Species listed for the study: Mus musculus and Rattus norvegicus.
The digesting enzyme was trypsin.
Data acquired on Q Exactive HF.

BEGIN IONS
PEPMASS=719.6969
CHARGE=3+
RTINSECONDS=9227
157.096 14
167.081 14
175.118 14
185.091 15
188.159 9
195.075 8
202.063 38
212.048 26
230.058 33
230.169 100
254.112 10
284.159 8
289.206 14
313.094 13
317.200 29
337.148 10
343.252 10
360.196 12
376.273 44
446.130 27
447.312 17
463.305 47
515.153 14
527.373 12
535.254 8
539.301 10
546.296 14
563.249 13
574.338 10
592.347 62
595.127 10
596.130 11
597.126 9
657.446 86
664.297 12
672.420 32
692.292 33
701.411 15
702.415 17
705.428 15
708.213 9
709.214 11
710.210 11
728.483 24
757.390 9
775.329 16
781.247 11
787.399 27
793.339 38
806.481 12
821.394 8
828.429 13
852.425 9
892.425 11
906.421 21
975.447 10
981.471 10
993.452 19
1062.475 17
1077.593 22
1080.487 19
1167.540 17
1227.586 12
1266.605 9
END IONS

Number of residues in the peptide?
Residues: 16.

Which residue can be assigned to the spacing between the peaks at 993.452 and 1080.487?
gap=87.035; residue=serine (S); residue mass=87.032

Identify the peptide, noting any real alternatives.
#1 [+229.1629]-SPC[+45.9877]ETISSPSSTLESK[+229.1629] (99%)

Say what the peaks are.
{"376.273": "y1", "463.305": "y2", "592.347": "y3", "705.428": "y4", "806.481": "y5", "1077.593": "y8", "539.301": "y8^2", "317.200": "b1", "563.249": "b3", "692.292": "b4", "793.339": "b5", "906.421": "b6", "993.452": "b7", "1080.487": "b8", "574.338": "y3-18", "775.329": "b5-18", "975.447": "b7-18", "1062.475": "b8-18", "289.206": "a1", "535.254": "a3", "664.297": "a4", "230.169": "cleaved tag"}

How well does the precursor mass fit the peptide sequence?
Calculation gives m/z 719.6988, hence an error of -2.7 ppm.

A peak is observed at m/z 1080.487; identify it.
m/z 1080.487: b8, the first 8 residues (SPCETISS), charge 1+.

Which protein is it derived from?
Protein TANC1 (Tanc1, Q0VGY8, Mus musculus), residues 204 to 219 (not unique: other genes encoding it, 1).